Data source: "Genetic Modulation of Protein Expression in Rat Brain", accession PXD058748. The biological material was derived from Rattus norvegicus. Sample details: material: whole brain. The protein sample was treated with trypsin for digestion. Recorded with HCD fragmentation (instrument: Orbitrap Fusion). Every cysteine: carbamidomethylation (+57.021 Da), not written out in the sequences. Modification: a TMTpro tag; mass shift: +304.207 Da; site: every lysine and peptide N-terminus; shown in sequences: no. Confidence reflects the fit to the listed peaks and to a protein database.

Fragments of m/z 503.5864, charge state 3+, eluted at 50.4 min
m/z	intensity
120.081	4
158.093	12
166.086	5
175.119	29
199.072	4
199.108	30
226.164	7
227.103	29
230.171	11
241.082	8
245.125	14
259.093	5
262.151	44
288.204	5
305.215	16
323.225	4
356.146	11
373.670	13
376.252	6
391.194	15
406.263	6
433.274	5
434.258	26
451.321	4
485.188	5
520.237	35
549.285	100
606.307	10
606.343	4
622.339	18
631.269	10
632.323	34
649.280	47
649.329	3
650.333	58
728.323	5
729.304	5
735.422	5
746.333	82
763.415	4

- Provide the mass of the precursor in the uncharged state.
  1507.737 Da, obtained as 3 × (m/z − 1.00728).

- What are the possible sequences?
  EDTLPEEESR
Conf.: 99%
Runners-up: none

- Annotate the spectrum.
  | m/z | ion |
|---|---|
| 158.093 | y1-NH3 |
| 175.119 | y1 |
| 199.108 | internal PE-CO |
| 227.103 | internal PE |
| 241.082 | internal EE-H2O |
| 245.125 | y2-NH3 |
| 259.093 | internal EE |
| 262.151 | y2 |
| 305.215 | whole tag |
| 356.146 | internal PEE |
| 373.670 | y6 2+ |
| 391.194 | y3 |
| 406.263 | a1 |
| 434.258 | b1 |
| 485.188 | internal PEEE |
| 520.237 | y4 |
| 549.285 | b2 |
| 622.339 | a3 |
| 631.269 | y5-H2O |
| 632.323 | b3-H2O |
| 649.280 | y5 |
| 650.333 | b3 |
| 728.323 | y6-H2O |
| 729.304 | y6-NH3 |
| 735.422 | a4 |
| 746.333 | y6 |
| 763.415 | b4 |